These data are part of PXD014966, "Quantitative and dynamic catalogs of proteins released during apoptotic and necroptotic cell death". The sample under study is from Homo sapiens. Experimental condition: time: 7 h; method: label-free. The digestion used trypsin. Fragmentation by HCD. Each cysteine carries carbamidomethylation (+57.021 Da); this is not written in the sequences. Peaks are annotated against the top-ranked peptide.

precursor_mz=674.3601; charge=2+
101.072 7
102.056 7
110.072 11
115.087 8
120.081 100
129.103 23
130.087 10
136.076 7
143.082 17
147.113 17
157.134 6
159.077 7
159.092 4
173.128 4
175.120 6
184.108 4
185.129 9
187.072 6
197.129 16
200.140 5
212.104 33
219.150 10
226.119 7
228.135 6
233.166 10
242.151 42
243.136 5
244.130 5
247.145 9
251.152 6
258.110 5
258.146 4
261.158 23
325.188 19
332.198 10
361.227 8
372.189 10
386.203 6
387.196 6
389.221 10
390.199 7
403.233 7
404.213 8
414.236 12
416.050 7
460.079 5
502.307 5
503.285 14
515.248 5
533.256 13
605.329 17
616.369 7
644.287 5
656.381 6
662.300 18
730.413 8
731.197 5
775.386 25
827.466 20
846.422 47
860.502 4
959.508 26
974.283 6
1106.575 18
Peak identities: y1+ +K at 147.113, y3+ +QE at 404.213, y4+ +E at 533.256, y5+ +E at 662.300, y6+ +L at 775.386, y7+ +A at 846.422, y8+ +L at 959.508, y9+ +F at 1106.575, b2+ +AA at 143.082, b3+ +V at 242.151, b4+ +F at 389.221, b5+ +L at 502.307, y1-H2O+ at 129.103, y1-NH3+ at 130.087, y2-H2O+ at 258.146, y3-H2O+ at 386.203, y4-H2O+ at 515.248, y5-H2O+ at 644.287, a2+ at 115.087, a4+ at 361.227, internal-LA-CO at 157.134, internal-LA at 185.129, internal-VF-CO at 219.150, internal-LE at 243.136, internal-VF at 247.145, internal-EQ at 258.110, internal-FLA at 332.198, imm. Q at 101.072, imm. E at 102.056, imm. F at 120.081
Assignment: AAVFLALEEQEK (confidence 99%)
Modified residues: none
Calculated mass: 1346.7082 Da
Error: -1.9 ppm
Matched intensity: 60%
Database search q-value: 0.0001